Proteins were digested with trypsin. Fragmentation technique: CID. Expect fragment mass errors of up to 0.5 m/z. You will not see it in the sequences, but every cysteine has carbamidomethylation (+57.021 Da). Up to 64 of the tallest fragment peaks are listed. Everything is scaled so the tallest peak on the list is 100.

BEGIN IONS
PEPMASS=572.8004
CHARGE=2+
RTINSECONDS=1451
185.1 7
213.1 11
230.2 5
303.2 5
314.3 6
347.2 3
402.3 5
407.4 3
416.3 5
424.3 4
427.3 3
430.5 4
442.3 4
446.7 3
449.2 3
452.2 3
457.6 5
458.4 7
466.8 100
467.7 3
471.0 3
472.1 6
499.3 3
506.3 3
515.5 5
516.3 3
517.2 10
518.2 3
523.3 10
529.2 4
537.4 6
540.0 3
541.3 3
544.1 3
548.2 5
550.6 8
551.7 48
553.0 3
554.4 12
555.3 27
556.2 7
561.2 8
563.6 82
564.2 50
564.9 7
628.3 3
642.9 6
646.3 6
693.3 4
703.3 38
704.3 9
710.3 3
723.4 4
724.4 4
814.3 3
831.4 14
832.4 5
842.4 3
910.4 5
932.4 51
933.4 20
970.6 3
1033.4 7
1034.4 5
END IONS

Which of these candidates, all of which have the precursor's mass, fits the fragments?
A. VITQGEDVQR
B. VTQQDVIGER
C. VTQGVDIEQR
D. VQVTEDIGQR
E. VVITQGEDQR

A, VITQGEDVQR.

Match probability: 0.99
Assignments:
ion	m/z
y2	303.2
y3	402.3
y4	517.2
y5	646.3
y6	703.3
y7	831.4
y8	932.4
y8²⁺	466.8
y9²⁺	523.3
b2	213.1
b3	314.3
b4	442.3
b5	499.3
b8	842.4
b9	970.6
a2	185.1
precursor-H2O²⁺	563.6
y4 iso1	518.2
y6 iso1	704.3
y7 iso1	832.4
y8 iso1	933.4